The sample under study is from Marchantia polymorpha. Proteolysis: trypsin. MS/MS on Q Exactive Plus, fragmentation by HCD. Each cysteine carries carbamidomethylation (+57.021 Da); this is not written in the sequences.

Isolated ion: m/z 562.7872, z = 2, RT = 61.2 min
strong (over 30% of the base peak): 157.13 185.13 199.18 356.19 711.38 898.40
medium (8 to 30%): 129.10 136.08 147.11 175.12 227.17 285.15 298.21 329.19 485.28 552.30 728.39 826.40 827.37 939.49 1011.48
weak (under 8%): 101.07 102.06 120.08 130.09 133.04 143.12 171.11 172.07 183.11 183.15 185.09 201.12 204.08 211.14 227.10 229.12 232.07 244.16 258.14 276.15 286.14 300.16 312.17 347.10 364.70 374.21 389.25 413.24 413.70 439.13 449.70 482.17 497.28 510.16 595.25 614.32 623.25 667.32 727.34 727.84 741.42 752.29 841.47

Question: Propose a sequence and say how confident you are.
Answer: LIACDYLEK
Certainty: 99%
Alternative assignments: n/a

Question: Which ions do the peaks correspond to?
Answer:
ion	m/z
imm. E	102.06
y1-H2O	129.10
y1-NH3	130.09
imm. C(cam)	133.04
imm. Y	136.08
y1	147.11
a2	199.18
b2	227.17
y2-H2O	258.14
y2	276.15
b3	298.21
internal-ACD	347.10
internal-CDY	439.13
y7++	449.70
internal-ACDY	510.16
y4	552.30
y5	667.32
y7	898.40
y8	1011.48
Likely also present: ALLDPEGVPGR, charge 2, m/z 562.31; its peaks: y1 175.12, b2 185.13, y3 329.19, b4 413.24, y5 485.28, y6 614.32, y7 711.38, y8 826.40, y9 939.49